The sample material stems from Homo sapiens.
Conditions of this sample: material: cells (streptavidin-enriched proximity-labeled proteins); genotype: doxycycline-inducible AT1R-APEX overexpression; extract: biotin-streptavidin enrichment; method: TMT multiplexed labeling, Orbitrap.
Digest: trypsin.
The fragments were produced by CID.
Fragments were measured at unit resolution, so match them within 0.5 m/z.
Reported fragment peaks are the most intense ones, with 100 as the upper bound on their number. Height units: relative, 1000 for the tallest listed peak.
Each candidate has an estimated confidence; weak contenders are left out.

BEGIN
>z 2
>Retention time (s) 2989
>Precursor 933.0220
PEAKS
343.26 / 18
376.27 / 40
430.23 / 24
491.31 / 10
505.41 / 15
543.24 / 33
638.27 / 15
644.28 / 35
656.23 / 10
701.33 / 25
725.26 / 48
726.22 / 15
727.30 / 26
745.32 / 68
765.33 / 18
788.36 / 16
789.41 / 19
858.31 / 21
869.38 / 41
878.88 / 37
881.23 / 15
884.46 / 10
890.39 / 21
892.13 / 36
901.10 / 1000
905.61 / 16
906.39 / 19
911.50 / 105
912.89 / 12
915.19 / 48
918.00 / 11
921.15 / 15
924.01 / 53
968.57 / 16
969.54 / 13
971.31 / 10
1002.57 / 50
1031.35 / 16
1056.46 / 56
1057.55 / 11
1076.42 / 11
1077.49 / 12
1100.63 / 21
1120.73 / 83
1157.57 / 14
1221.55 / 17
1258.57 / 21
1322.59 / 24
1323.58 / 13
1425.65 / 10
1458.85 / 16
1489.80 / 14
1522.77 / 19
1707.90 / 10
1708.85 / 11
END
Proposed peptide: [TMT6plex]-LSITTPEEM[Oxidation]IEK[TMT6plex]
Confidence: high, 99%
Competing matches: none found
Modified residues: a TMT 6/10/11-plex tag on the N-terminus, oxidation on M9 and a TMT 6/10/11-plex tag on K12
Monoisotopic mass: 1864.0269 Da
Matched intensity: 18%
Bonds covered: 6 of 11
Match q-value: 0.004
From protein: Coxsackievirus and adenovirus receptor (CXADR, P78310)
Residues: 20-31
Organism: Homo sapiens
Fragment matches:
mz,ion
376.27,y1
1120.73,y7
1322.59,y9
430.23,b2
543.24,b3
644.28,b4
745.32,b5
1100.63,b8
727.30,b5-H2O
924.01,precursor-H2O++
1323.58,y9 iso1